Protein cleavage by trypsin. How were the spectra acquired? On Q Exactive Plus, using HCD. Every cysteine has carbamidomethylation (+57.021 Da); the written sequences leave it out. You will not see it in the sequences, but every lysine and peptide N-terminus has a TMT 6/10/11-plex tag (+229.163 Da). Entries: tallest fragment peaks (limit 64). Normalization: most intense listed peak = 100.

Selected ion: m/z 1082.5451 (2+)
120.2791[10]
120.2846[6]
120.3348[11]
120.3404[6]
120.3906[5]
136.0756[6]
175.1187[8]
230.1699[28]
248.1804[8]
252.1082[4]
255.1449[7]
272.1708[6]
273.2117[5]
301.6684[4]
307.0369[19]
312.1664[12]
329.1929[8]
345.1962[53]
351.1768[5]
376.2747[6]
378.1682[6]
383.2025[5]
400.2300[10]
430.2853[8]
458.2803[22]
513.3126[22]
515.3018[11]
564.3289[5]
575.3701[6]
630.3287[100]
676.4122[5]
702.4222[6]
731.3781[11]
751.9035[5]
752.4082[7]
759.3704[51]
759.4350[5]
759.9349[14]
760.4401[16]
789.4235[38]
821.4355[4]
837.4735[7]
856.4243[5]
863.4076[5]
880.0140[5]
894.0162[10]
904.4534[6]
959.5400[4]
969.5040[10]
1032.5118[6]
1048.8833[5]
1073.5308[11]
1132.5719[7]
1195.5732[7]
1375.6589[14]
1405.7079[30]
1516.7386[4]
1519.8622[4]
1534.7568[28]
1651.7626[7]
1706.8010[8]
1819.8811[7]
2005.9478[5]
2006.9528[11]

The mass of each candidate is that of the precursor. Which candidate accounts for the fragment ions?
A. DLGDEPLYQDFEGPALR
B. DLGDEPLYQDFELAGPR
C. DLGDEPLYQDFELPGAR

B, that is, DLGDEPLYQDFELAGPR.

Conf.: very strong
Interpreted peaks: {"136.0756": "imm Y", "175.1187": "y1", "230.1699": "whole tag", "255.1449": "y2-NH3", "272.1708": "y2", "312.1664": "y3-NH3", "329.1929": "y3", "345.1962": "b1", "383.2025": "y4-NH3", "400.2300": "y4", "430.2853": "a2", "458.2803": "b2", "513.3126": "y5", "515.3018": "b3", "630.3287": "b4", "731.3781": "a5", "759.3704": "b5", "789.4235": "y7", "856.4243": "b6", "904.4534": "y8", "969.5040": "b7", "1032.5118": "y9", "1073.5308": "parent-H2O 2+", "1132.5719": "b8", "1195.5732": "y10", "1375.6589": "b10", "1405.7079": "y12", "1516.7386": "y13-H2O", "1534.7568": "y13", "1651.7626": "b12", "1706.8010": "y15", "1819.8811": "y16"}